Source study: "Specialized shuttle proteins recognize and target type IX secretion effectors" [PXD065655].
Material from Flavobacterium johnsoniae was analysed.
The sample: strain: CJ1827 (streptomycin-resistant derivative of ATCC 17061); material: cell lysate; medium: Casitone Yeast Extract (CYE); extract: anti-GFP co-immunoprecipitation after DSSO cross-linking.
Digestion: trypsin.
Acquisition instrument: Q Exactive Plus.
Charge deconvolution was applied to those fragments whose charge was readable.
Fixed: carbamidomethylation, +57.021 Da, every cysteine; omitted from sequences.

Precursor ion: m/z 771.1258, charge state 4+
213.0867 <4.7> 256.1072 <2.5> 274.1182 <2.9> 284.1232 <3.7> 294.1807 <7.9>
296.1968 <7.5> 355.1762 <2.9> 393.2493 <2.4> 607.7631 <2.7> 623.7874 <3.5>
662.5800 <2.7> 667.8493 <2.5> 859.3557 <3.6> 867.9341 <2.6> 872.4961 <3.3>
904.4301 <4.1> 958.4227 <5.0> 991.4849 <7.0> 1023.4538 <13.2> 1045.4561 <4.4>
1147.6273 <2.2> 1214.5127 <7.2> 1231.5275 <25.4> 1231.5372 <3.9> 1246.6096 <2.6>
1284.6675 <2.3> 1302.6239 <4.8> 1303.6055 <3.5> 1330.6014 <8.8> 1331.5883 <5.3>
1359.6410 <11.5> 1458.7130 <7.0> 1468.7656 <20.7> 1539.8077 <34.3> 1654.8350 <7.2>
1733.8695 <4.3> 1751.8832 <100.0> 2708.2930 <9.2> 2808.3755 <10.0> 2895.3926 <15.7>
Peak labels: int(PD) at 213.0867, b2-H2O at 256.1072, b2 at 274.1182, int(PDA) at 284.1232, y2 at 294.1807, b3-H2O at 355.1762, y3 at 393.2493, b12-NH3(2+) at 607.7631, y16-NH3(2+) at 867.9341, y8 at 872.4961, y10 at 1147.6273, b12-NH3 at 1214.5127, b12 at 1231.5372, y11 at 1284.6675, y25-H2O(2+) at 1302.6239, b13 at 1330.6014, y13 at 1468.7656, y14 at 1539.8077, y15 at 1654.8350, y16-H2O at 1733.8695, y16 at 1751.8832, y27 at 2808.3755, y28 at 2895.3926
Sequences that fit:
1. WSVSGDREDAAGVPDAPSHFQHTAGLVFK | probable, 90%
PTMs: none
Chemical formula: C137H201N39O43
Calculated monoisotopic mass: 3080.4740 Da
Mass error: +0.0 ppm
Protein match: Cell envelope biogenesis protein OmpA (BKM63_04650, A0A1J7CPQ2)
Species: Flavobacterium johnsoniae
Residues the ladder does not order: V3-G12, P17-S18, F20-Q21, H22-L26, F28-K29